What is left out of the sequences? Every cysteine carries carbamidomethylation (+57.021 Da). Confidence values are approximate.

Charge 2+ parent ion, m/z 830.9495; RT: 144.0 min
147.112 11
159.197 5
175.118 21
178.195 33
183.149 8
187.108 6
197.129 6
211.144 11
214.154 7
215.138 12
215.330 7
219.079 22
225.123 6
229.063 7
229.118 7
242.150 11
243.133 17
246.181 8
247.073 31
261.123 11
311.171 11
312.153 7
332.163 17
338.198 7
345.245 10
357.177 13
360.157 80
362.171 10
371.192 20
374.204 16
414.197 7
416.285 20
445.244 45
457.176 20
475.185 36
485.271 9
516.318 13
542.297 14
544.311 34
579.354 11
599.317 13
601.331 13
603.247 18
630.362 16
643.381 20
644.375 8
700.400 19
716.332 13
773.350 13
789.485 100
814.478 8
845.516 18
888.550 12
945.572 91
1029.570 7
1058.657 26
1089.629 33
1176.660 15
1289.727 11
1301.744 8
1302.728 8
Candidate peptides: {"[Formyl]-SMLDQLGVPLYAVVK": "probable, 85%", "S[Formyl]MLDQLGVPLYAVVK": "unlikely, 5%"}
The fragments leave the site open.
Modified residues: formylation on the N-terminus
Molecular formula: C76H125N17O22S
Explained intensity: 66%
Cleavages seen: 12 of 14
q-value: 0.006
Protein's organism: Homo sapiens
Fragment ions under the best match: 147.112 y(1), 183.149 int(PL-CO), 197.129 int(VP), 211.144 int(PL), 214.154 int(QL-CO), 219.079 a(2), 229.063 b(2)-H2O, 229.118 int(LD), 242.150 int(QL), 246.181 y(2), 247.073 b(2), 332.163 a(3), 345.245 y(3), 357.177 int(LDQ), 360.157 b(3), 374.204 int(PLY), 414.197 int(DQLG), 416.285 y(4), 445.244 int(PLYA), 457.176 b(4)-H2O, 475.185 b(4), 544.311 int(PLYAV), 579.354 y(5), 603.247 b(5), 643.381 int(PLYAVV), 716.332 b(6), 773.350 b(7), 789.485 y(7), 888.550 y(8), 945.572 y(9), 1058.657 y(10), 1301.744 y(12)

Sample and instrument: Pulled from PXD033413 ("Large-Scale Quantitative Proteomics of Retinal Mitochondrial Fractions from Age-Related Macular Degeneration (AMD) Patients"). The material is from Homo sapiens. The sample: material: retinal pigment epithelium, organelle-enriched fraction; clinical group: early AMD (Minnesota Grading System stage 2). The protease here was trypsin. The spectra were recorded on Orbitrap Fusion Lumos.